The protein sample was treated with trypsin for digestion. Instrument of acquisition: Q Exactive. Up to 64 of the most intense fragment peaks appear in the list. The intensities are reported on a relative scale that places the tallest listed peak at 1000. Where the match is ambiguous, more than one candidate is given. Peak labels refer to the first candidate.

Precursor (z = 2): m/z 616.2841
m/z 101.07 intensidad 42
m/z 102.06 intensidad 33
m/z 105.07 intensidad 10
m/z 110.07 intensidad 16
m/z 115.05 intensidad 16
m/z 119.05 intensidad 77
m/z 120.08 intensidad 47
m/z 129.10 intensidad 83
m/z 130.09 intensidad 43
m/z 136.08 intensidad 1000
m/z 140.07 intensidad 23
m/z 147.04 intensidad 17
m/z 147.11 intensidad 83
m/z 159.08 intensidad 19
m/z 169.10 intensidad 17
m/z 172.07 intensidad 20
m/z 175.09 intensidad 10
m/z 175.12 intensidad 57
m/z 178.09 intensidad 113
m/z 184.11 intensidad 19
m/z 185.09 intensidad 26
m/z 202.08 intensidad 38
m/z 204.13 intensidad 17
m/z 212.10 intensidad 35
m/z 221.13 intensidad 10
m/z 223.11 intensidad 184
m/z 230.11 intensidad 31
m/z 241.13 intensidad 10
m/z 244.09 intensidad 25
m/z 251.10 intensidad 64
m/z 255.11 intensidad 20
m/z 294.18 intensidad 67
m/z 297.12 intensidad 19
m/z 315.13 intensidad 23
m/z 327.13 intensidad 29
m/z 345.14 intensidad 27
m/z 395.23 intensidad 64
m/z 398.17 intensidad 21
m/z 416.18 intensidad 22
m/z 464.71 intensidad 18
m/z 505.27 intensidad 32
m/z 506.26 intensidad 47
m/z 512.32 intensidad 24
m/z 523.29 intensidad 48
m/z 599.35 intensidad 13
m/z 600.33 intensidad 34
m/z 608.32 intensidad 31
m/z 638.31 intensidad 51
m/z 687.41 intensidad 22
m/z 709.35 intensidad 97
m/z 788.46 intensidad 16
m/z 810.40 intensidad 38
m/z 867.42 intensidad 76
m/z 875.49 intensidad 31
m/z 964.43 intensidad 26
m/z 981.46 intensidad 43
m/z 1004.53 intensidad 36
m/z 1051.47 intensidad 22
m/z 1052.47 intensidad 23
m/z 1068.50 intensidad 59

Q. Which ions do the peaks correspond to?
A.
- 147.11: y1
- 294.18: y2
- 395.23: y3
- 523.29: y4
- 638.31: y5
- 709.35: y6
- 810.40: y7
- 867.42: y8
- 981.46: y9
- 1068.50: y10
- 251.10: b2
- 129.10: y1-H2O
- 130.09: y1-NH3
- 505.27: y4-H2O
- 506.26: y4-NH3
- 964.43: y9-NH3
- 1051.47: y10-NH3
- 223.11: a2
- 159.08: int(GT)
- 172.07: int(NG)
- 202.08: int(SN)
- 212.10: int(QT-H2O)
- 230.11: int(QT)
- 244.09: int(DQ)
- 315.13: int(ADQ)
- 327.13: int(DQT-H2O)
- 345.14: int(DQT)
- 416.18: int(TADQ)
- 101.07: imm Q
- 120.08: imm F
- 136.08: imm Y
- 1052.47: y10-NH3 13C

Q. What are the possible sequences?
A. YSNGTADQTFK [99%]

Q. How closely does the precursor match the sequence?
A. The theoretical value, m/z 616.2831, yields a relative error of +1.6 ppm.

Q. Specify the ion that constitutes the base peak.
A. For m/z 136.08, the assignment is imm Y: the immonium ion of tyrosine.